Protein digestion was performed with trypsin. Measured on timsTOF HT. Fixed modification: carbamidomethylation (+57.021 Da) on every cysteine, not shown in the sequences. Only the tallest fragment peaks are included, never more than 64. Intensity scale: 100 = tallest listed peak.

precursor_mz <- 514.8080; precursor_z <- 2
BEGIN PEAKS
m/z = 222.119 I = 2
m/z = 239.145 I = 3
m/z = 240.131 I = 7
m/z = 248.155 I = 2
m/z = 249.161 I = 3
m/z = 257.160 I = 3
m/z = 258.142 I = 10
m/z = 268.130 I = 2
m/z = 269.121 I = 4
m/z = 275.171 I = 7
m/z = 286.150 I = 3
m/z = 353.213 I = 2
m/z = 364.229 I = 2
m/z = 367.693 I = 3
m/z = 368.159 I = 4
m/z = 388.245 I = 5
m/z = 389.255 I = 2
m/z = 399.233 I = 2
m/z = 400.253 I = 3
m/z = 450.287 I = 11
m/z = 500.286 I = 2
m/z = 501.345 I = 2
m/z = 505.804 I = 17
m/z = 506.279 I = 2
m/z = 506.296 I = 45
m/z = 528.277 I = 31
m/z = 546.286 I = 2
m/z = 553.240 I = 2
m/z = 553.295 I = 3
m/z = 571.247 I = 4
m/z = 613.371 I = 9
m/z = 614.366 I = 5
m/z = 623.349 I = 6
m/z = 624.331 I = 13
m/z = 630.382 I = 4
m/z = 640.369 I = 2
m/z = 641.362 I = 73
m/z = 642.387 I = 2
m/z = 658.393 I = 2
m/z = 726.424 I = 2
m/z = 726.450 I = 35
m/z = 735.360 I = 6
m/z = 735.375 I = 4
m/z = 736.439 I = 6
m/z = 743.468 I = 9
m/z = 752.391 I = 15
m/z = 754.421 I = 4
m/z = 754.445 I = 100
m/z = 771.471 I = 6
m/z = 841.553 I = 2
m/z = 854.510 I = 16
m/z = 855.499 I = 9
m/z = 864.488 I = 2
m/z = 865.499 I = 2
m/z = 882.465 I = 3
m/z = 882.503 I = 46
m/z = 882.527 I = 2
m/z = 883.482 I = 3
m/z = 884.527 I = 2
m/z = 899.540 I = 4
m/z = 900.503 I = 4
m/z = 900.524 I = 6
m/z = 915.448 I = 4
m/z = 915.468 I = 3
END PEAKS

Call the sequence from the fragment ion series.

With a charge of 2+, the precursor at m/z 514.8080 amounts to 1027.601 Da as a neutral molecule.

The y ions, taken from the C-terminus, build up from water plus a proton (19.018):
y2 275.171: +256.153 = a mass that would fit K + Q
y4 501.345: +226.174 = a gap consistent with L/I + L/I
y5 630.382: +129.037 = E
y6 743.468: +113.086 = L/I
Gap between the last y ion and the whole peptide (MH+): 285.14 = a mass that would fit E + R, or V + W

b ladder, starting at 1.007 for a proton, read from the N-terminus:
b2 286.150: +285.143 = a mass that would fit E + R, or V + W
b3 399.233: +113.083 = L/I
b4 528.277: +129.044 = E
b5 641.362: +113.085 = L/I
b6 754.445: +113.083 = L/I
b7 882.503: +128.058 = Q
Taking water and the last b ion from MH+ leaves 128.10 = K

Sequence with mass gaps: (285.143 Da)LELLQK. L is written for L/I.

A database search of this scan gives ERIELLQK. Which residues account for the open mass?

ER accounts for the 285.143 gap (calc. 285.144).
The whole peptide comes to 1027.603 Da, against 1027.601 measured.

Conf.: very high, 99%
Peak assignments:
ion	m/z
y2-H2O	257.160
y2-NH3	258.142
b2-NH3	269.121
y2	275.171
b2	286.150
b3	399.233
y7²⁺	450.287
a4	500.286
y4	501.345
precursor-H2O²⁺	505.804
precursor-NH3²⁺	506.296
b4	528.277
a5	613.371
b5-H2O	623.349
b5-NH3	624.331
y5	630.382
b5	641.362
a6	726.450
b6-H2O	736.439
y6	743.468
b6	754.445
a7	854.510
b7-H2O	864.488
b7	882.503